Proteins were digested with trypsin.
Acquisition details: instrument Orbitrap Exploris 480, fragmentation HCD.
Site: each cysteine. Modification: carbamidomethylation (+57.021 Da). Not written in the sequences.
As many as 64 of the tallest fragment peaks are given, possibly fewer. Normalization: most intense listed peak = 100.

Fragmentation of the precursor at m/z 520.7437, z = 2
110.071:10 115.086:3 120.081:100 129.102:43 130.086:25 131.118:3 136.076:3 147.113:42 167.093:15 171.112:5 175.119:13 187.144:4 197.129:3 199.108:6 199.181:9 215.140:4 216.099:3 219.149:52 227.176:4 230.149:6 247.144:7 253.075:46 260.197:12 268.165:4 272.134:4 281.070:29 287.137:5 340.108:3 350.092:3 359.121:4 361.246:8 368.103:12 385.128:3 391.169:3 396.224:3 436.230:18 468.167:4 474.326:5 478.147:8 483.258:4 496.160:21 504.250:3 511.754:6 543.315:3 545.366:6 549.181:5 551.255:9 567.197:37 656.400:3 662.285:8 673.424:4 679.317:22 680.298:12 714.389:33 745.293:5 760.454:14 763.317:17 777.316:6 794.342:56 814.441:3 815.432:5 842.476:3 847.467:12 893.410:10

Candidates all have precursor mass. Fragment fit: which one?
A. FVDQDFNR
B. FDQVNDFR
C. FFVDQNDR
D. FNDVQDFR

FVDQDFNR, option A. Matches (b and y ions) = 7 for A, 4 for B, 2 for C and 2 for D.

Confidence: confident
Peak labels:
* 120.08 = immonium F
* 175.12 = y1+
* 219.15 = a2+
* 247.14 = b2+
* 272.13 = y2-NH3+
* 359.12 = int. DQD
* 436.23 = y3+
* 551.26 = y4+
* 662.29 = y5-NH3+
* 679.32 = y5+
* 777.32 = y6-NH3+
* 794.34 = y6+
* 893.41 = y7+